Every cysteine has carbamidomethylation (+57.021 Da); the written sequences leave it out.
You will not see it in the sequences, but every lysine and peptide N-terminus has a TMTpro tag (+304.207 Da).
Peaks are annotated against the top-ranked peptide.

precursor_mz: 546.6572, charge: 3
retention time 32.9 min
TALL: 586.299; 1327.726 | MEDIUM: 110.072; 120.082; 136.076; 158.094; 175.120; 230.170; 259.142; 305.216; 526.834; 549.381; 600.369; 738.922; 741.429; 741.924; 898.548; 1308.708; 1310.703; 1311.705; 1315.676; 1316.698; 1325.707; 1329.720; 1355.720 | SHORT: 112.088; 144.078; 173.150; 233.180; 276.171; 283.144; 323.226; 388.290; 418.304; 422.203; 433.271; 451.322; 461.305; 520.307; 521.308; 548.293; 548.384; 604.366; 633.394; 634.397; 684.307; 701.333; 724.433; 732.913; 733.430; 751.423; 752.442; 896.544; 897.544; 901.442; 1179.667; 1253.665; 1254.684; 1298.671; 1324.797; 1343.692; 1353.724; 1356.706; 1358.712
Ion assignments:
* 586.299 = y4
* 175.120 = y1
* 526.834 = b4++
* 136.076 = immonium Y
* 120.082 = immonium F
* 305.216 = cleaved tag
* 600.369 = b5++
* 259.142 = y2-NH3
* 158.094 = y1-NH3
* 901.442 = y7
* 112.088 = immonium R-NH3
* 422.203 = y3-NH3
* 701.333 = y5
* 684.307 = y5-NH3
Rank 1: KSLDFYTR
Confidence: near certain
Runners-up: none close
Elemental formula: C63[13C]14H122N14[15N]4O20
Calculated mass: 1636.9434 Da
Mass error: +3.9 ppm
Backbone bonds with an ion: 5 of 7
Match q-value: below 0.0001
Protein: Lactoylglutathione lyase (Glo1, Q9CPU0)
Protein's organism: Mus musculus

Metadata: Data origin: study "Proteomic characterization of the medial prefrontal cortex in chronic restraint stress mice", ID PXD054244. The sample was taken from Mus musculus. The sample: material: medial prefrontal cortex. The enzyme used for digestion was trypsin. For these measurements the instrument was Orbitrap Fusion Lumos.